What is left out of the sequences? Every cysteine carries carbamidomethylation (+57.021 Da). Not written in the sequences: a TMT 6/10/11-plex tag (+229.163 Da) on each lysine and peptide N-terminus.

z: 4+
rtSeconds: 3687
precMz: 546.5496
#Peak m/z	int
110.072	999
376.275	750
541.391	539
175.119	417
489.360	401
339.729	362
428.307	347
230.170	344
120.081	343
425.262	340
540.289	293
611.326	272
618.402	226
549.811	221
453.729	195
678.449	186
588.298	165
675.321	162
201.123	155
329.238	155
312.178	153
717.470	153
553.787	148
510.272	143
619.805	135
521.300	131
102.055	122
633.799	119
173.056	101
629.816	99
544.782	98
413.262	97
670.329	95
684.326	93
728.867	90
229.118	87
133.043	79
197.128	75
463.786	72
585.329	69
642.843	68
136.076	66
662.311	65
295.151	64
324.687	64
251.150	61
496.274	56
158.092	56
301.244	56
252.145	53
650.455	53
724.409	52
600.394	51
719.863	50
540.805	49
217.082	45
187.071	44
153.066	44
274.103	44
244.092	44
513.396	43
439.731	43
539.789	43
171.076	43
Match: FRDEELSCTVVELK
How sure: near certain
Other candidates: none found
PTMs: only the fixed ones
Chemical formula: C90[13C]8H161N21[15N]2O30S
Monoisotopic mass: 2182.1710 Da
Precursor error: -0.8 ppm
Intensity explained: 34%
Cleavages seen: 10 of 13
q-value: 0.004
Protein's organism: Homo sapiens
Annotated peaks: 376.275 -> y1; 489.360 -> y2; 618.402 -> y3; 717.470 -> y4; 324.687 -> b3(2+); 453.729 -> b5(2+); 510.272 -> b6(2+); 553.787 -> b7(2+); 633.799 -> b8(2+); 684.326 -> b9(2+); 600.394 -> y3-18; 544.782 -> b7-18(2+); 675.321 -> b9-18(2+); 102.055 -> Imm-E; 120.081 -> Imm-F; 133.043 -> Imm-C(cam); 230.170 -> cleaved tag

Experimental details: The sample derives from Homo sapiens. Protease used: trypsin. Instrument and fragmentation method: Q Exactive, HCD.